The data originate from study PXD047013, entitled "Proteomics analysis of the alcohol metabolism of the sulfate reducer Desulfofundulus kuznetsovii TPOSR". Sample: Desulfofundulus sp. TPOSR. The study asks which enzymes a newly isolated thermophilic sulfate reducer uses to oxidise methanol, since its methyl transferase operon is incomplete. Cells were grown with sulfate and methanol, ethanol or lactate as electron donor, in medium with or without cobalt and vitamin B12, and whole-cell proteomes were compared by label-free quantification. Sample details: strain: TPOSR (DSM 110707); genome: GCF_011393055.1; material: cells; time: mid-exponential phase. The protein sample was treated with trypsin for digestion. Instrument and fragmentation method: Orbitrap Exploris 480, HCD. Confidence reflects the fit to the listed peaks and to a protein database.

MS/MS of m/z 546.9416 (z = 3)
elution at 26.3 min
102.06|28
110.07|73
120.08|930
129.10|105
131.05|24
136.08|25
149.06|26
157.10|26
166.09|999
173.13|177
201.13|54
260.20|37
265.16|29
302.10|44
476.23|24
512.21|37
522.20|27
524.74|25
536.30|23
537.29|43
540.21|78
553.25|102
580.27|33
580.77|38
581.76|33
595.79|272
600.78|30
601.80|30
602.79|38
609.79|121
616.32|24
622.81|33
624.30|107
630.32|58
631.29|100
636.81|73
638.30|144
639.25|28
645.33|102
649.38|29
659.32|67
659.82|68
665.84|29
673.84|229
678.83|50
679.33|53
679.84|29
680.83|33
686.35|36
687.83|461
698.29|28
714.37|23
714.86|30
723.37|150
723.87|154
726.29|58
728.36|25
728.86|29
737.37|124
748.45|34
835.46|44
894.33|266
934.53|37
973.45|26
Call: DGETHWKHGGIVGVF (99%)
Molecular formula: C75H107N21O21; Error: +4.8 ppm; Bond coverage: 9 of 14; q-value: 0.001; Neutral mass: 1637.803 Da; Order taken from the database: D1-E3, T4-H5, K7-G9
Annotation: Imm-E at 102.06, Imm-H at 110.07, Imm-F at 120.08, int(VG-CO) at 129.10, int(VG) at 157.10, y1 at 166.09, y2 at 265.16, b3 at 302.10, a5 at 512.21, b5-H2O at 522.20, b9²⁺ at 524.74, b5 at 540.21, b10²⁺ at 553.25, b11-H2O²⁺ at 600.78, b11²⁺ at 609.79, b12²⁺ at 659.32, b12²⁺ isotope at 659.82, b13-H2O²⁺ at 678.83, b13-NH3²⁺ at 679.33, b13²⁺ at 687.83, a6 at 698.29, b6 at 726.29, b14-H2O²⁺ at 728.36, b14-NH3²⁺ at 728.86, b14²⁺ at 737.37